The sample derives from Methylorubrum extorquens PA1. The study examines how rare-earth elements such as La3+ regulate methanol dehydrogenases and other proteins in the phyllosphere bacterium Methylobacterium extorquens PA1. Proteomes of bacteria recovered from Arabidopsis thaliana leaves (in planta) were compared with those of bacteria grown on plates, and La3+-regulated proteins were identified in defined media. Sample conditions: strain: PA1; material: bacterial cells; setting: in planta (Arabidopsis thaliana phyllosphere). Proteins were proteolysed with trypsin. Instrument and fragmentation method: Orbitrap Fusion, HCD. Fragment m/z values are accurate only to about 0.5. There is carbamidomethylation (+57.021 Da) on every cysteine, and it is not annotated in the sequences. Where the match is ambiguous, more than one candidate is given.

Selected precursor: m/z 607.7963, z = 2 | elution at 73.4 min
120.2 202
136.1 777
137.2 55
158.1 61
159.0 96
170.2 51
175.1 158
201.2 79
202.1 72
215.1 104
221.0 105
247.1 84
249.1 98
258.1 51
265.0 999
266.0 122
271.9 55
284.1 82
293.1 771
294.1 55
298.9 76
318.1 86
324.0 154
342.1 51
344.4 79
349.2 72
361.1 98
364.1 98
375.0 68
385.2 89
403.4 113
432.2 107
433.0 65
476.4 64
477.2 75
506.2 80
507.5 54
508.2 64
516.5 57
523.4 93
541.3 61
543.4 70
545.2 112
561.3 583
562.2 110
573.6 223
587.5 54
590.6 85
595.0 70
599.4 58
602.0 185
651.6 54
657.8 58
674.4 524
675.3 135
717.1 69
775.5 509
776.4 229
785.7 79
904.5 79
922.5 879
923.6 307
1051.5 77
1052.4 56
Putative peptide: YEFTIEAWR
Confidence: 99%
Mods: none
Explained intensity: 58%
Bond coverage: 8 of 8
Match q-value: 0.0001
Source protein: Alpha-1,4-glucan:maltose-1-phosphate maltosyltransferase (glgE, A0A1S1P9N9)
Protein positions: 559-567
What each peak is: 120.2 imm(F), 158.1 y1-17, 159.0 imm(W), 175.1 y1, 265.0 a2, 293.1 b2, 361.1 y2, 432.2 y3, 541.3 b4, 561.3 y4, 562.2 y4+i, 674.4 y5, 675.3 y5+i, 775.5 y6, 776.4 y6+i, 904.5 y7-18, 922.5 y7, 923.6 y7+i, 1051.5 y8, 1052.4 y8+i